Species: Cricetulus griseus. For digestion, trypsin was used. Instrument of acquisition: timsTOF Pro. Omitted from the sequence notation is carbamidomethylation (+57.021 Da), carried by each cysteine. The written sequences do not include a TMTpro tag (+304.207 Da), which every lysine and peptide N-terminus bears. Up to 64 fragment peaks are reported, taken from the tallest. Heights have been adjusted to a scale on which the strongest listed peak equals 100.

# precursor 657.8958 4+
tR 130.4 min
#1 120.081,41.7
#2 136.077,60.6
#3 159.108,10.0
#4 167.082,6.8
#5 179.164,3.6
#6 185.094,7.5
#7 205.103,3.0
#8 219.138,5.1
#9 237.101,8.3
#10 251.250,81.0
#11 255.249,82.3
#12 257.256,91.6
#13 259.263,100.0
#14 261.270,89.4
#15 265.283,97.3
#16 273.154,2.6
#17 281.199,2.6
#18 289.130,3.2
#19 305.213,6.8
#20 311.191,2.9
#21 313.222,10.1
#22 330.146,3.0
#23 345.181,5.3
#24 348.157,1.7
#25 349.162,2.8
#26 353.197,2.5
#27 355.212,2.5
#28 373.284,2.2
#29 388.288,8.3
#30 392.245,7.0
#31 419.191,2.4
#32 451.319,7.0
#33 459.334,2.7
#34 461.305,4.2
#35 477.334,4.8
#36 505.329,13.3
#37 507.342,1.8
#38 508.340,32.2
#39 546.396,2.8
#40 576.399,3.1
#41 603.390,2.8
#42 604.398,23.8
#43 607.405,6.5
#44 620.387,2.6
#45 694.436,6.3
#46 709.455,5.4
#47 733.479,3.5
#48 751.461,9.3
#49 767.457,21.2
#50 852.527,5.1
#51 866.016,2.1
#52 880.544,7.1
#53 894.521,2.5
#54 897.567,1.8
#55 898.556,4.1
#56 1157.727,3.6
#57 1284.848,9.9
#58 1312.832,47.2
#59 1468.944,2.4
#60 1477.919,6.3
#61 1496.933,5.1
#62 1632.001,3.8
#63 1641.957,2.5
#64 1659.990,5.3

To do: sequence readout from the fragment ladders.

Precursor: m/z 657.8958; charge: 4+; neutral mass: 2627.554 Da.

y ladder (C-terminus first), start = water + proton (19.018):
y1 451.319: +432.301 = K(+304.21)
y2 508.340: +57.021 = G
y3 607.405: +99.065 = V
y4 694.436: +87.031 = S
y5 751.461: +57.025 = G
From the end of the y ladder to the whole peptide (MH+): 1877.10 = residues left unassigned

b ions, from the N-terminus, starting at a proton (1.007):
b1 392.245: +391.238 = S with the terminal +304.21
b2 505.329: +113.084 = L/I
b3 604.398: +99.069 = V
b4 767.457: +163.059 = Y
b5 880.544: +113.087 = L/I
b6 1312.832: +432.288 = K(+304.21)
b8 1496.933: +184.101 = perhaps P + S (order unknown)
b9 1659.990: +163.057 = Y

Across the two ladders, b 1659.990 to the complement of y 751.461: 218.12 = perhaps A + F (order unknown)

Together the steps give SLVYLK<gap 184.101>Y<gap 218.12>GSVGK, with each open stretch written as its mass. L stands for leucine or isoleucine, which have the same mass.

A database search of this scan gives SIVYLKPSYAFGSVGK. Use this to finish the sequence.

The gap of 184.101 is PS, calculated 184.085.
The gap of 218.12 is AF, calculated 218.106.
The peptide's calculated mass is 2627.551 Da.

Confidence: almost certain
Explained peaks:
  136.08 imm. Y
  1312.83 b6
  120.08 imm. F
  508.34 y2
  604.40 b3
  767.46 b4
  505.33 b2
  1284.85 a6
  751.46 y5
  880.54 b5
  451.32 y1
  392.25 b1
  305.21 cleaved tag
  607.41 y3
  694.44 y4
  709.46 internal-YLK
  1659.99 b9
  1496.93 b8
  477.33 a2
  1632.00 a9
  576.40 a3
  330.15 internal-PSY-H2O
  419.19 internal-PSYA
  866.02 b10 2+
  348.16 internal-PSY